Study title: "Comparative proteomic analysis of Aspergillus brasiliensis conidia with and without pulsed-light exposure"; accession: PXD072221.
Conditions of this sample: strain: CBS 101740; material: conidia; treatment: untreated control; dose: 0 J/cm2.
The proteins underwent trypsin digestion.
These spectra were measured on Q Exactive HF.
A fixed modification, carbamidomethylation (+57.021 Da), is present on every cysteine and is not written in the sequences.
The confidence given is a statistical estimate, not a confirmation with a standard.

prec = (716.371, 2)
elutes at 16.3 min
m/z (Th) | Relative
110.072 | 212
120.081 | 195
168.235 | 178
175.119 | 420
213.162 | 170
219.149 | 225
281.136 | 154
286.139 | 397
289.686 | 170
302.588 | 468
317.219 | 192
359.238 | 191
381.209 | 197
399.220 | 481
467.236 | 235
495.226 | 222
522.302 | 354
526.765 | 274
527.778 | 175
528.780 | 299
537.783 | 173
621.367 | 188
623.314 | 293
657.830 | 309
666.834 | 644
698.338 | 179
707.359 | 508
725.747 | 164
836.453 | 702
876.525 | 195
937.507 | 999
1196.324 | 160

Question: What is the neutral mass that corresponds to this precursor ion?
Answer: The value is 1430.727 Da, the product of (m/z − 1.00728) and 2.

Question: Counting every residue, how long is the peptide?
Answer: The peptide is 14 residues long.

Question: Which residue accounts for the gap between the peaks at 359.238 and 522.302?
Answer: The residue matching the gap of 163.064 is tyrosine (Y), residue mass 163.063.

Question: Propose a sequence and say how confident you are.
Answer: VSGGGHTSQVYAIR
Est. probability: 99%

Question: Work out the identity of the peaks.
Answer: {"110.072": "immonium H", "175.119": "y1", "359.238": "y3", "467.236": "a6", "495.226": "b6", "522.302": "y4", "528.780": "y9-H2O^2+", "537.783": "y9^2+", "621.367": "y5", "623.314": "y12^2+", "657.830": "y13-H2O^2+", "666.834": "y13^2+", "707.359": "precursor-H2O^2+", "836.453": "y7", "937.507": "y8"}